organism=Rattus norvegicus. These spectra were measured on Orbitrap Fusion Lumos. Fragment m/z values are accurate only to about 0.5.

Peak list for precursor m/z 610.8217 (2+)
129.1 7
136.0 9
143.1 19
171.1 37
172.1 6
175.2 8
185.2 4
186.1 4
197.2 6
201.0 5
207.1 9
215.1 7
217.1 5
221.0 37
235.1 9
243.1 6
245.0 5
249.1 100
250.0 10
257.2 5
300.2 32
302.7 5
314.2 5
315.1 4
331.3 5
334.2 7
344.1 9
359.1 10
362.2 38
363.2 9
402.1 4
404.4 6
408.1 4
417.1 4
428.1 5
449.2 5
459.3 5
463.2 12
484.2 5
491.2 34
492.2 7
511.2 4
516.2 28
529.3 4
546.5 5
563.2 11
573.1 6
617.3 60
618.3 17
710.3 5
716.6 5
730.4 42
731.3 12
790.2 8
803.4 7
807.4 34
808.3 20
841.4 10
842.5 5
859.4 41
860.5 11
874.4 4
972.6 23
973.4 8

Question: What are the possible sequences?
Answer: {"[Ammonia-loss]-QHLEITGGQVR": 0.99}

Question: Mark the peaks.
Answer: {"y1": 175.2, "a2": 221.0, "b2": 249.1, "y2-NH3": 257.2, "y6-H2O++": 300.2, "a3": 334.2, "b3-H2O": 344.1, "b3": 362.2, "b3 13C": 363.2, "y3": 402.1, "y4": 459.3, "a4": 463.2, "b4": 491.2, "b4 13C": 492.2, "y5": 516.2, "y6": 617.3, "y6 13C": 618.3, "y7": 730.4, "y7 13C": 731.3, "y8-H2O": 841.4, "y8": 859.4, "y8 13C": 860.5, "y9": 972.6, "y9 13C": 973.4}

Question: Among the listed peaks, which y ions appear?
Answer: y1, y3, y4, y5, y6, y7, y8 and y9.